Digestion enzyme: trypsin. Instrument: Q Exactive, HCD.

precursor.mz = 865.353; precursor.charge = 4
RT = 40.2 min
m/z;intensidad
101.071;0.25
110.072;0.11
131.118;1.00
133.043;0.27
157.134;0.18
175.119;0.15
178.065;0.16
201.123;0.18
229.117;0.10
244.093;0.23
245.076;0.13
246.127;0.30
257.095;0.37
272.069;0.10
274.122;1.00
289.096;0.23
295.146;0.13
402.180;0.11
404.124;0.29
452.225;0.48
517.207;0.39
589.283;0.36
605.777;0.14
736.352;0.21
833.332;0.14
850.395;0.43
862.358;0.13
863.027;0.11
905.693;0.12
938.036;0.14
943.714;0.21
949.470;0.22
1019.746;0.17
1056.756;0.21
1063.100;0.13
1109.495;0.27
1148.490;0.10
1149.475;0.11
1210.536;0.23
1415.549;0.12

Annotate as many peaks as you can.
175.119: y_1 +R, 452.225: y_4 +GGY, 589.283: y_5 +H, 295.146: y_5^2+, 736.352: y_6 +F, 246.127: y_6^3+, 850.395: y_7 +N, 949.470: y_8 +V, 1109.495: y_9 +C(cam), 1210.536: y_10 +T, 605.777: y_10^2+, 1148.490: y_20^2+, 862.358: y_22^3+ +C(cam)E, 943.714: y_24^3+ +DE, 1019.746: y_26^3+ +DI, 274.122: b_2 +LC(cam), 402.180: b_3 +Q, 517.207: b_4 +D, 201.123: int(DI-28), 229.117: int(DI), 244.093: int(QD), 245.076: int(DE), 289.096: int(C(cam)Q), 404.124: int(C(cam)QD), 101.071: Q immonium, 110.072: H immonium, 133.043: C(cam) immonium

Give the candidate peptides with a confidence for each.
#1 LC(cam)QDIDEC(cam)ESGTHQC(cam)SEAQTC(cam)VNFHGGYR	99%

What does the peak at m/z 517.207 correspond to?
m/z 517.207 = b_4; the first 4 residues (LCQD), charge 1+.